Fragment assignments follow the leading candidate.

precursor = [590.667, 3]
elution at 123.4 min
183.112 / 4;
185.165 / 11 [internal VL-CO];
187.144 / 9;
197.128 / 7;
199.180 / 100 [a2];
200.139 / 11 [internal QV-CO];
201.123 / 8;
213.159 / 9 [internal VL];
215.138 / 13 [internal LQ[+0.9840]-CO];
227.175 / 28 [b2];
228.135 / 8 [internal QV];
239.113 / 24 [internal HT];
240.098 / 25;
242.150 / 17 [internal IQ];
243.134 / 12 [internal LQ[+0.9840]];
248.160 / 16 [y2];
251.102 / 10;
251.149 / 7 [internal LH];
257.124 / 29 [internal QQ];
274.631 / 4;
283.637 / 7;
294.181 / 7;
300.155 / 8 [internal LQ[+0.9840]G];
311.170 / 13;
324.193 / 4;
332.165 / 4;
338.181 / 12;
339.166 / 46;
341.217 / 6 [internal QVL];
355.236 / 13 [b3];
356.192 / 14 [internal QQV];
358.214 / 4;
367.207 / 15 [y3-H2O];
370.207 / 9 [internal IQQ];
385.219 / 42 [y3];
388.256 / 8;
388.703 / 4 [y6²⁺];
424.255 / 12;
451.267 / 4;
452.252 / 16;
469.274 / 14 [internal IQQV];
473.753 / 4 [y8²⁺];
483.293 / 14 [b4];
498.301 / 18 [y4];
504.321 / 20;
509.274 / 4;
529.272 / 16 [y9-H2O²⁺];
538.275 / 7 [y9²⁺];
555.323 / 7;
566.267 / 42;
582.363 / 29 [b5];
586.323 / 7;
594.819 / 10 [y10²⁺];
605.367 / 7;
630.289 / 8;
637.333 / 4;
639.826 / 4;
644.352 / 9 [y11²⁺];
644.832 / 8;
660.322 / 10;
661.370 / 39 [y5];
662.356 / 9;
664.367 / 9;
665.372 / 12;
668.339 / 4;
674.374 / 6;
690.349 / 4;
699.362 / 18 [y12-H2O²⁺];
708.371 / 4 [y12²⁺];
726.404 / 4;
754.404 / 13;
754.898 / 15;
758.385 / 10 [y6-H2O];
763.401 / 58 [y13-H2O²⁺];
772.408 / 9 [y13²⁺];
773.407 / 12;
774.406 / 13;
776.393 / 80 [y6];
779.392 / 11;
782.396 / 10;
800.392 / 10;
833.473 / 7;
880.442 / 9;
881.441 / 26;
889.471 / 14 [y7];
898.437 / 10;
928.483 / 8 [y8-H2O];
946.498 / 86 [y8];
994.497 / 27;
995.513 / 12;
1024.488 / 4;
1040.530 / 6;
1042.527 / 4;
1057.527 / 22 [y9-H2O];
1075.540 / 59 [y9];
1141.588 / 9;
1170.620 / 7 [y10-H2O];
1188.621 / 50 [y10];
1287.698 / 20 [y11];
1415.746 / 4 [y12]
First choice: IIQQVLQ[+0.9840]GLDYLHTK, high
Modifications: deamidation on Q7
Theoretical neutral mass: 1768.9723 Da
Intensity explained: 64%
Backbone bonds with an ion: 12 of 14
Source protein: SRSF protein kinase 1 (SRPK1, Q96SB4)
Residues: 192-206
Taxon: Homo sapiens
Order not fixed by the main ion series: T14-K15

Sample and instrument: The specimen is from Homo sapiens. Experimental condition: run type: fraction series; material: cell lysate tryptic digest; method: 2D SCX-RP UHPLC-MS/MS, long gradients; fraction: SCX 50 mM salt step. Digested with trypsin. Fragment ions were generated by HCD.